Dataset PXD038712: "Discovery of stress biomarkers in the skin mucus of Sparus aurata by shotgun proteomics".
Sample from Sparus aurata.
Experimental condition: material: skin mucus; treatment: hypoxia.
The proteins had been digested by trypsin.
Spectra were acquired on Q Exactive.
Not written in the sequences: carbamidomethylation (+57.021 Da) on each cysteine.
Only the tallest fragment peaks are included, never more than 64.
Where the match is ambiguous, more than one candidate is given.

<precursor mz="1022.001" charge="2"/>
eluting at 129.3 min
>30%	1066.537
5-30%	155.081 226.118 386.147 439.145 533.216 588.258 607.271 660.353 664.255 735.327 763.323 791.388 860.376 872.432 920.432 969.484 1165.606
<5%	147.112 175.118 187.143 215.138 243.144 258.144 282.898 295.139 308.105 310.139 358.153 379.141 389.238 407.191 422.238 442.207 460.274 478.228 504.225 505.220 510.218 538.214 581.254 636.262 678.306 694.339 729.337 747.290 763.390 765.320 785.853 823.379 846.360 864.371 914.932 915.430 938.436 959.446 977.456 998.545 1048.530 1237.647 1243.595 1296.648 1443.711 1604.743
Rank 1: TLPGACFMVPPPDAEALEK
Match confidence: 99%
Mods: only the fixed ones
Formula: C91H143N21O28S2
Calculated mass: 2041.9853 Da
Intensity explained: 72%
Bonds covered: 11 of 18
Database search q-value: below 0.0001
Source protein: Envoplakin-like (LOC115575925, A0A671U1Y1)
Protein positions: 435-453
Taxon: Sparus aurata
Observed mass: 2041.987 Da
Residues whose order the peaks leave open: T1-L2, P3-C6, P12-D13, A14-E15, L17-E18
Ions assigned:
1066.537 → y10
664.255 → PGACFM internal
969.484 → y9
386.147 → PGAC internal
226.118 → PGA internal
1165.606 → y11
533.216 → PGACF internal
660.353 → y6
872.432 → y8
439.145 → CFM internal
155.081 → PG internal
607.271 → PPPDAE internal
860.376 → b8-H2O
915.430 → y17++ iso1
1048.530 → y10-H2O
1296.648 → y12
187.143 → a2
959.446 → b9-H2O
977.456 → b9
460.274 → y4
1443.711 → y13
914.932 → y17++
308.105 → CF internal
407.191 → PPPD internal
538.214 → CFMV internal
510.218 → PPDAE internal
389.238 → y3
147.112 → y1
729.337 → b7-H2O
258.144 → y2-H2O
581.254 → PPDAEA internal
215.138 → b2
478.228 → PPPDA internal
422.238 → b5-H2O
310.139 → PPD internal
379.141 → ACF internal